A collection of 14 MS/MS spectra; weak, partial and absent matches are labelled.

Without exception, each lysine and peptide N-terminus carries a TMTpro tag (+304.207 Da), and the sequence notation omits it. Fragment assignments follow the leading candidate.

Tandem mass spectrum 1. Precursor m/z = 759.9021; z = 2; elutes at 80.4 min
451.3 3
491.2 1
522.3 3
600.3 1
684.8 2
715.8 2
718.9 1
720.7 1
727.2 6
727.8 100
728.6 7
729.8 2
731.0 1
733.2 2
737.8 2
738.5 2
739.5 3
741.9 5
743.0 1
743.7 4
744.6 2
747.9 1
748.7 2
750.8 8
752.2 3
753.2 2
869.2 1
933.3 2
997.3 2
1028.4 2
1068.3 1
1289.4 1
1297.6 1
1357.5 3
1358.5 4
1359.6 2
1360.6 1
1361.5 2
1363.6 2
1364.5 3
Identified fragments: 750.8 precursor-H2O 2+ | 752.2 y4 | 522.3 y2 | 451.3 y1 | 753.2 y4 isotope
Peptide call: GEM(+15.99)ETEAK, 0.90
Modifications: oxidation on M3; Theoretical neutral mass: 1517.7893 Da; Share of listed intensity explained: 10%; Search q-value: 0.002; Residues whose order the peaks leave open: G1-E4, T5-E6

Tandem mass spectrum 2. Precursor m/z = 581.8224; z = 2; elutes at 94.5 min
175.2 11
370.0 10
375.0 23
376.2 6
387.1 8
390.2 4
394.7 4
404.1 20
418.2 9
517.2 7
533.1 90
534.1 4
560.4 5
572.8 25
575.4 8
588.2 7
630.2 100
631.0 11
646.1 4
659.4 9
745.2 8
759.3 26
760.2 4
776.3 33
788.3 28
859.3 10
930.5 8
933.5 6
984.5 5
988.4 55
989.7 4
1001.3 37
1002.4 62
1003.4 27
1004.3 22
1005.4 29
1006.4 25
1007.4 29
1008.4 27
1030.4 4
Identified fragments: 630.2 y6 | 533.1 b2 | 988.4 b7 | 776.3 b5 | 572.8 precursor-H2O 2+ | 631.0 y6 isotope | 370.0 y3-NH3 | 418.2 b1 | 745.2 y7 | 387.1 y3 | 390.2 a1 | 534.1 b2 isotope
Peptide call: LDSGVPDR, 0.95
Modifications: only the fixed ones; Theoretical neutral mass: 1161.6314 Da; Share of listed intensity explained: 44%; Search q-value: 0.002; Residues whose order the peaks leave open: S3-V5, P6-D7

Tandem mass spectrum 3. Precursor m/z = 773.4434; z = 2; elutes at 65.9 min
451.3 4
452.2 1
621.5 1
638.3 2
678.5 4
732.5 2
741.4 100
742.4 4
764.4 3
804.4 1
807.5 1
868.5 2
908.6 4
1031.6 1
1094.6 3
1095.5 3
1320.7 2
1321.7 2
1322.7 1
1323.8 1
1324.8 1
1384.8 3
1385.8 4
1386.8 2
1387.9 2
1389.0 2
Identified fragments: 678.5 y4 | 451.3 y1 | 908.6 y6 | 1095.5 b8 | 764.4 precursor-H2O 2+ | 1094.6 y8 | 868.5 b5 | 638.3 b3 | 621.5 y3
Peptide call: M(+15.99)SVTEGGIK, 0.90
Modifications: oxidation on M1; Theoretical neutral mass: 1544.8729 Da; Share of listed intensity explained: 16%; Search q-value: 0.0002; Residues whose order the peaks leave open: S2-V3, T4-E5, G7-I8

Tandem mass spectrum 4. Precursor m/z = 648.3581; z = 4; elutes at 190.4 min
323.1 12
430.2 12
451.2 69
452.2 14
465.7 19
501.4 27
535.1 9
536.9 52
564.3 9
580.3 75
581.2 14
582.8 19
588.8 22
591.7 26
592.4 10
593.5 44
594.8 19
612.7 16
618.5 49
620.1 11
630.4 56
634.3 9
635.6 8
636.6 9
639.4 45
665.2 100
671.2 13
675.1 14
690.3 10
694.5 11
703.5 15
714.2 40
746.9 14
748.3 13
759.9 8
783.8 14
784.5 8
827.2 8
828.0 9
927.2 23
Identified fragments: 580.3 y2 | 451.2 y1 | 593.5 b10 2+ | 927.2 b16 2+ | 703.5 y10 2+ | 675.1 b11 2+ | 581.2 y2 isotope | 452.2 y1 isotope | 783.8 b13 2+ | 748.3 b12 2+ | 634.3 y3-NH3 | 759.9 y11 2+ | 827.2 b14 2+
Peptide call: SPISVAAAAIYM(+15.99)ASQASAEK, 0.60

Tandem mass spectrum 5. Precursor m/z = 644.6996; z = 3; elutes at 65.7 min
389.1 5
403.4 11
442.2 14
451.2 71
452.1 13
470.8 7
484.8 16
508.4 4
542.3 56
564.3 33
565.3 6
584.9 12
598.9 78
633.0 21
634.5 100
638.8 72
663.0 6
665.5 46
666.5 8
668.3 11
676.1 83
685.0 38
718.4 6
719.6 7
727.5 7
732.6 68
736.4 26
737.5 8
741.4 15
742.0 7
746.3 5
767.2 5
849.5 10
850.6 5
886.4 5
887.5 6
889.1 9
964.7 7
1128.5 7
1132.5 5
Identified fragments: 634.5 b8 2+ | 676.1 b9-H2O 2+ | 598.9 b7 2+ | 638.8 precursor-H2O 3+ | 451.2 y1 | 732.6 b10-H2O 2+ | 542.3 b6 2+ | 665.5 y3 | 685.0 b9 2+ | 564.3 y2 | 736.4 y4 | 633.0 y8 2+ | 484.8 b5 2+ | 741.4 b10 2+ | 442.2 b1 | 452.1 y1 isotope | 403.4 b4 2+ | 668.3 b3 | 849.5 y5 | 737.5 y4 isotope | 666.5 y3 isotope | 964.7 y6 | 565.3 y2 isotope | 718.4 y4-H2O | 850.6 y5 isotope
Peptide call: HPEHYDLATLK, 0.99
Modifications: only the fixed ones; Theoretical neutral mass: 1931.0762 Da; Share of listed intensity explained: 89%; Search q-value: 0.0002; Residues whose order the peaks leave open: P2-E3

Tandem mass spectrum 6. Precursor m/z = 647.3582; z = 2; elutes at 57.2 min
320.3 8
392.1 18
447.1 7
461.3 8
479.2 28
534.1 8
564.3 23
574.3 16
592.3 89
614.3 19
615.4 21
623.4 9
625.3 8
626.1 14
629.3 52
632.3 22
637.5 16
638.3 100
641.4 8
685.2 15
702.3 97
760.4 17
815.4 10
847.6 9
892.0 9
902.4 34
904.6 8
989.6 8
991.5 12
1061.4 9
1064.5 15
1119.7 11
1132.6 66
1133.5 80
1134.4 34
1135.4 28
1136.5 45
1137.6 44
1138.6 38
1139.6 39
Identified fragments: 638.3 precursor-H2O 2+ | 702.3 y7 | 592.3 b3 | 902.4 y9 | 479.2 b2 | 564.3 a3 | 392.1 b1 | 760.4 b5 | 574.3 b3-H2O | 685.2 y7-NH3 | 991.5 b8 | 1119.7 b9 | 815.4 y8 | 534.1 y5 | 461.3 b2-H2O | 447.1 y4
Peptide call: SSIPASGSQR, 0.99
Modifications: only the fixed ones; Theoretical neutral mass: 1292.7009 Da; Share of listed intensity explained: 45%; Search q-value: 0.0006; Residues whose order the peaks leave open: P4-A5, G7-S8

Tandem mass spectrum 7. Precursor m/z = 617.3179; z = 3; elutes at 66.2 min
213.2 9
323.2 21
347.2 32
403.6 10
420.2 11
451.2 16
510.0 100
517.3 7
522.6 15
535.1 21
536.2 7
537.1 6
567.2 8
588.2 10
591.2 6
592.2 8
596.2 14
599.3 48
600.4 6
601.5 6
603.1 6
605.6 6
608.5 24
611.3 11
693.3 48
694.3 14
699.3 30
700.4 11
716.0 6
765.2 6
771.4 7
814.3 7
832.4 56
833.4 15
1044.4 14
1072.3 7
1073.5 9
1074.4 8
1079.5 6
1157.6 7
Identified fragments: 510.0 y10 2+ | 832.4 b5 | 693.3 y7 | 347.2 y7 2+ | 699.3 b4-H2O | 522.6 b7 2+ | 833.4 b5 isotope | 596.2 y6 | 1044.4 b7 | 694.3 y7 isotope | 611.3 precursor-H2O 3+ | 700.4 b4-H2O isotope | 420.2 b1 | 403.6 y8 2+ | 213.2 y3 2+ | 592.2 a3 | 567.2 y11 2+ | 1157.6 b8 | 814.3 b5-H2O | 716.0 y14 2+
Peptide call: DAEPDPDLPGGGLHR, 0.99
Modifications: only the fixed ones; Theoretical neutral mass: 1848.9291 Da; Share of listed intensity explained: 64%; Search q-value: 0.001; Residues whose order the peaks leave open: A2-P4, P6-D7, L13-R15

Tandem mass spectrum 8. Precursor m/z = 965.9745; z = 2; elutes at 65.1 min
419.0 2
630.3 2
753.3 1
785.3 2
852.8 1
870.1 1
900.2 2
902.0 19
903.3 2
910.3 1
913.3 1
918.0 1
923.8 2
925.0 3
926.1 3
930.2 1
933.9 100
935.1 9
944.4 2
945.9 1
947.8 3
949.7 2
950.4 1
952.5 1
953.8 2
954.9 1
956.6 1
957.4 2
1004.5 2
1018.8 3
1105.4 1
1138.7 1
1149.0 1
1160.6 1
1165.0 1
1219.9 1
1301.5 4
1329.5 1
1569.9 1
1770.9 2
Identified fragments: 1301.5 y12 | 630.3 b5 | 785.3 y16 2+
Peptide call: GGPGGPPGPLM(+15.99)EQM(+15.99)GGR, 0.90
Modifications: oxidation on M11 and oxidation on M14; Theoretical neutral mass: 1929.9362 Da; Share of listed intensity explained: 4%; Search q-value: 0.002; Residues whose order the peaks leave open: G2-G5, P6-R17

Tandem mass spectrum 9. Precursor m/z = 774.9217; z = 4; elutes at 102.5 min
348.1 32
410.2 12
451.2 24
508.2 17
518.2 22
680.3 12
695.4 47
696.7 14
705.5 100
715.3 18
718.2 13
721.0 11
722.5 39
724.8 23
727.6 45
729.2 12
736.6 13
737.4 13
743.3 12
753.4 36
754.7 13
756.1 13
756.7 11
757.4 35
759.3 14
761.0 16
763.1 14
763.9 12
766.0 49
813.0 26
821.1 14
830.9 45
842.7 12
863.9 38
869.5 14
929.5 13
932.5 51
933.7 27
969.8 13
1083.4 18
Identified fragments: 705.5 y10 2+ | 932.5 b6 | 695.4 y3 | 348.1 y3 2+ | 813.0 y12 2+ | 451.2 y1 | 518.2 b2 | 1083.4 y17 2+ | 869.5 y13 2+
Peptide call: NVPGFLPTNDLSQPTGFLAQPM(+15.99)K, 0.90
Modifications: oxidation on M22; Theoretical neutral mass: 3095.6611 Da; Share of listed intensity explained: 35%; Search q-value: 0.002; Residues whose order the peaks leave open: N1-V2, P3-L6, P7-D10, S12-Q13, P14-Q20, P21-M22

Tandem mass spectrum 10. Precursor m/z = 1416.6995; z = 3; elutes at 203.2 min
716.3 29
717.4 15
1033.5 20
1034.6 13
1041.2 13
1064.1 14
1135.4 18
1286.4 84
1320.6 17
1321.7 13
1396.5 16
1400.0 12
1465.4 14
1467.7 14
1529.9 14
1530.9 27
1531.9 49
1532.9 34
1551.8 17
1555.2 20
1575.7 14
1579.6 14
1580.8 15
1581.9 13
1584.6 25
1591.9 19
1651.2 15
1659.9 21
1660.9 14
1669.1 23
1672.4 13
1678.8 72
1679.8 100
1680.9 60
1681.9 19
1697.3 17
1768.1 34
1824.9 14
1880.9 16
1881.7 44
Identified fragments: 1286.4 b20-H2O 2+ | 1678.8 b12 | 716.3 y6 | 1530.9 y14 | 1659.9 y15 | 1033.5 y9 | 1320.6 y12 | 1551.8 a11 | 1880.9 b31 2+ | 717.4 y6 isotope | 1579.6 b11 | 1660.9 y15 isotope | 1034.6 y9 isotope | 1321.7 y12 isotope
Peptide call: ESPLSLYNEELVSM(+15.99)NVQGDYEPIDATGFININSLR, 0.60

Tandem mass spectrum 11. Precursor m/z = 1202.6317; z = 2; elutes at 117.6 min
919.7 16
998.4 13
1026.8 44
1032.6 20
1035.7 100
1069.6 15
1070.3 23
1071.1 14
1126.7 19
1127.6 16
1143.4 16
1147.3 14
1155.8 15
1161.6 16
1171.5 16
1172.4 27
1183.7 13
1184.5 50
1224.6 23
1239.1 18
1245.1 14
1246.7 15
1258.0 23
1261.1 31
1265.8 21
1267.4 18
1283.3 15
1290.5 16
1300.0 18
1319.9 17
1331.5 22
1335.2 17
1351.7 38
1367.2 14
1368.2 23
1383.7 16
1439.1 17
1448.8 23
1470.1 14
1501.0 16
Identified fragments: no ion series assigned
Peptide call: no reliable match

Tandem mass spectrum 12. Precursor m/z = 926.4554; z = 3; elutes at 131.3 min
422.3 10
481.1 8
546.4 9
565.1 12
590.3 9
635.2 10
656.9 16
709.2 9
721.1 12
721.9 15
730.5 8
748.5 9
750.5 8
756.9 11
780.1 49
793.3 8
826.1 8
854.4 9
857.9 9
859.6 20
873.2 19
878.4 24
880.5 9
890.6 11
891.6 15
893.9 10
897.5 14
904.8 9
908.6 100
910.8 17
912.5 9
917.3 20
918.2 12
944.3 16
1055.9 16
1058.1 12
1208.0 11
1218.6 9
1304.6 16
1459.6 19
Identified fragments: no ion series assigned
Peptide call: no confident match

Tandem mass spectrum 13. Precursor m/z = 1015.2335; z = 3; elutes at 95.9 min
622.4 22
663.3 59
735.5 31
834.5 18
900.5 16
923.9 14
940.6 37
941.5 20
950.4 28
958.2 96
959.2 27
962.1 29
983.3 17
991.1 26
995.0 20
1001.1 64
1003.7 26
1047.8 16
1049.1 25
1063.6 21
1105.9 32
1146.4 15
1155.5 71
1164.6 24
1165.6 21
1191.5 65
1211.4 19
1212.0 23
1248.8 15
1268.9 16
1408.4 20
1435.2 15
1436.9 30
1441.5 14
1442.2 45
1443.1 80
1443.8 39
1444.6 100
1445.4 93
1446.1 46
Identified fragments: no ion series assigned
Peptide call: no confident match

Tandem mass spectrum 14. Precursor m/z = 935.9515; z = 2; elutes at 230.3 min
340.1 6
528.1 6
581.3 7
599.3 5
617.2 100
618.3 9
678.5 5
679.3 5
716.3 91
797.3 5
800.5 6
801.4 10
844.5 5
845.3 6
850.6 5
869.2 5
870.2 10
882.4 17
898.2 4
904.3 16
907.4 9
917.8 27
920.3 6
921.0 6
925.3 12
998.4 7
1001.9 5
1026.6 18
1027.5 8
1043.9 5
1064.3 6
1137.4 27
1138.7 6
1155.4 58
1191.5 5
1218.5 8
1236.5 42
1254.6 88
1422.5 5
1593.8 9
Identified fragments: no ion series assigned
Peptide call: unidentified

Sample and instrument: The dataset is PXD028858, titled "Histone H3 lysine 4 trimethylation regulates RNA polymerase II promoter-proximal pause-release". Derived from Mus musculus. Sample details: strain: E14 embryonic stem cells, DPY30-mAID; material: cells; extract: immunoprecipitate; mixed conditions: vehicle (DMSO) 0 h and auxin 8 h; anti-RNA polymerase II and IgG control pull-downs. The peptides result from digestion with trypsin. Measured on Orbitrap Fusion Lumos (CID). Fragment tolerance: 0.5 m/z.